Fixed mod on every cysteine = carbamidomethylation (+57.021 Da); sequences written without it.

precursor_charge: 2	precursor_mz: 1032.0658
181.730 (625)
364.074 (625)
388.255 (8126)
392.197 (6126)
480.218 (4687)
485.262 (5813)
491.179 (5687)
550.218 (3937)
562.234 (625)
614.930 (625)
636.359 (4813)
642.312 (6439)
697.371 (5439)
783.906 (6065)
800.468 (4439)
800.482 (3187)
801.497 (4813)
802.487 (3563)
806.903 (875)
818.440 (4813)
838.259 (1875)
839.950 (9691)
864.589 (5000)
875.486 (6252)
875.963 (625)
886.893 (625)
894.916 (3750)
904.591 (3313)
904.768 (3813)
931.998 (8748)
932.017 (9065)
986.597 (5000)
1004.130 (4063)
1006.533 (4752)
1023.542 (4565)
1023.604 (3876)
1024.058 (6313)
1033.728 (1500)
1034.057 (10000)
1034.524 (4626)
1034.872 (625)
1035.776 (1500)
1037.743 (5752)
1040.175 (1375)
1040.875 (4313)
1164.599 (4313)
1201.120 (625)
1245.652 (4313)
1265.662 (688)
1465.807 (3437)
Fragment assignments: y4 = 388.255, y8 = 800.482, y10 +SV = 986.597, y14 = 1465.807, y18++ = 932.017, b11 = 1164.599, b12-H2O = 1245.652
Hits:
  TVNLGLNHLDSVPTTLGALK | 90%
Chemical formula: C91H155N25O29; Calculated mass: 2062.1423 Da; Matched intensity: 18%; Backbone bonds with an ion: 6 of 19; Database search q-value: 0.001; Measured neutral mass: 2062.117 Da; Residues whose order the peaks leave open: T1-V2, N3-L6, N7-D10, P13-L16, G17-K20

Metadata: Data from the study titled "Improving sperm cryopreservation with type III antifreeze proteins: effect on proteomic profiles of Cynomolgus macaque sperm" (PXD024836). Recorded for this sample: organism: Macaca fascicularis; material: sperm. The digestion used trypsin. The instrument used was timsTOF Pro.